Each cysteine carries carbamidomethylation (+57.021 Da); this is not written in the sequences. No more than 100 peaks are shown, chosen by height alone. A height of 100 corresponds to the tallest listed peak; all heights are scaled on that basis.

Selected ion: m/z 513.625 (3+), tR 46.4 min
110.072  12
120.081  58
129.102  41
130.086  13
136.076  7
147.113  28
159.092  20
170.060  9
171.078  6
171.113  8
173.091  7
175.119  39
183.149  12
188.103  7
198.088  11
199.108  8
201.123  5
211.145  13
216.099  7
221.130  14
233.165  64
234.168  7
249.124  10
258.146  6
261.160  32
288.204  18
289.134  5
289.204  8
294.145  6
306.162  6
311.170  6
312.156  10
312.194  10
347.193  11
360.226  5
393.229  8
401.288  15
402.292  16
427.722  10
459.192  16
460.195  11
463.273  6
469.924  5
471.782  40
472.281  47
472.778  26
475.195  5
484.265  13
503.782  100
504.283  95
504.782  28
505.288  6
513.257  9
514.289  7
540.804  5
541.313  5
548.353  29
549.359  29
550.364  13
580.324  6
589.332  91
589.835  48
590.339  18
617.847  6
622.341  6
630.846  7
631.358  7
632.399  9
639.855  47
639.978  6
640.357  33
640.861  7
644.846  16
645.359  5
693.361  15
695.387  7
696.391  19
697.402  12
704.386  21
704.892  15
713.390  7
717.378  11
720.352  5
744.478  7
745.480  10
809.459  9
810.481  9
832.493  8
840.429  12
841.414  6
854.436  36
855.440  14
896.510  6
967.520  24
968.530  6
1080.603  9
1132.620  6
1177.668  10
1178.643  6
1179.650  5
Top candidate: IFTPLLHQIEAEK, 99%
Mods: none
Explained intensity: 43%
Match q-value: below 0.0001
Order not shown by the fragments: Q8-E10, A11-E12
Annotated peaks: 110.072 [Imm-H]; 120.081 [Imm-F]; 129.102 [y1-H2O]; 130.086 [y1-NH3]; 147.113 [y1]; 233.165 [a2]; 234.168 [a2 M+1]; 258.146 [y2-H2O]; 261.160 [b2]; 312.194 [internal TPL]; 347.193 [y3]; 427.722 [y7++]; 484.265 [y8++]; 540.804 [y9++]; 580.324 [y10-H2O++]; 589.332 [y10++]; 589.835 [y10++ M+1]; 590.339 [y10++ M+2]; 630.846 [y11-H2O++]; 639.855 [y11++]; 640.357 [y11++ M+1]; 640.861 [y11++ M+2]; 704.386 [y12-H2O++]; 704.892 [y12-H2O++ M+1]; 713.390 [y12++]; 717.378 [y6]; 854.436 [y7]; 855.440 [y7 M+1]; 967.520 [y8]; 968.530 [y8 M+1]; 1080.603 [y9]; 1177.668 [y10]

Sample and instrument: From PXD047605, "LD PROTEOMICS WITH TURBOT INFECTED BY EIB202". Species of origin: Scophthalmus maximus. Sample conditions: material: liver lipid droplets; time: 48 hours post-injection; treatment: PBS injection (control). Cleaved with trypsin. Note that the data were acquired on Q Exactive HF with HCD fragmentation.